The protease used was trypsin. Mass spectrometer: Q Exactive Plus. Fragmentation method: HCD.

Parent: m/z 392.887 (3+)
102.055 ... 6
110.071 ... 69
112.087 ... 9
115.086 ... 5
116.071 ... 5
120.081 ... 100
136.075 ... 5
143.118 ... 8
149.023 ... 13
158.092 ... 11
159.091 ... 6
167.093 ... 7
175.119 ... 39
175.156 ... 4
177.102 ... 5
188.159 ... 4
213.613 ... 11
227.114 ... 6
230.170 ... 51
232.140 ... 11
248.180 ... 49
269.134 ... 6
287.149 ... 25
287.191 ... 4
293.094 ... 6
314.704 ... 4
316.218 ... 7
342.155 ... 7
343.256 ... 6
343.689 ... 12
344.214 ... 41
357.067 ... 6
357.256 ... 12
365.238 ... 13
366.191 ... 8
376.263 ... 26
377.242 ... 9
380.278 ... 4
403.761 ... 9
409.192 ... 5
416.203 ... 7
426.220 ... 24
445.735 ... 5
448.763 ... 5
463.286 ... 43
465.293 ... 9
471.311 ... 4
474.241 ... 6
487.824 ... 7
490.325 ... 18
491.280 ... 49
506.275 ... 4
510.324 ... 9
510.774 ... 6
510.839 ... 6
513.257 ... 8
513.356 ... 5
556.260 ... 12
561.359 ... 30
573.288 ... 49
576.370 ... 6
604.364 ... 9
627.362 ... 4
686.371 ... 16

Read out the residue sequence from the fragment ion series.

Converting the precursor at m/z 392.887 (3+) to neutral mass gives 1175.639 Da.

y ions: C-terminus first, starting mass water plus a proton (19.018):
y1 175.119: +156.101 = R
y2 232.140: +57.021 = G
y3 426.220: +194.080 = H(+57.02)
y4 573.288: +147.068 = F
y5 686.371: +113.083 = L/I
MH+ exceeds the last y ion by 490.28, corresponding to a mass that would fit F + N, after taking off the terminal +229.16

The b series is read from the N-terminus and starts from a proton (1.007):
b1 287.191: +286.184 = G with the terminal +229.16
b2 344.214: +57.023 = G
b3 491.280: +147.066 = F
b4 604.364: +113.084 = L/I

Match: [TMT6plex]-GGFLFH[Carbamidomethyl]GR, calculated mass 1175.640 Da. Note that the steps do not separate L from I.

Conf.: 90%
What each peak is:
- 110.071: immonium H
- 112.087: immonium R-NH3
- 120.081: immonium F
- 158.092: y1-NH3
- 175.119: y1
- 213.613: y3++
- 230.170: intact tag
- 232.140: y2
- 287.149: y4++
- 287.191: b1
- 316.218: a2
- 342.155: internal FH[Carbamidomethyl]
- 343.689: y5++
- 344.214: b2
- 409.192: y3-NH3
- 426.220: y3
- 445.735: y7++
- 463.286: a3
- 491.280: b3
- 556.260: y4-NH3
- 573.288: y4
- 576.370: a4
- 604.364: b4
- 686.371: y5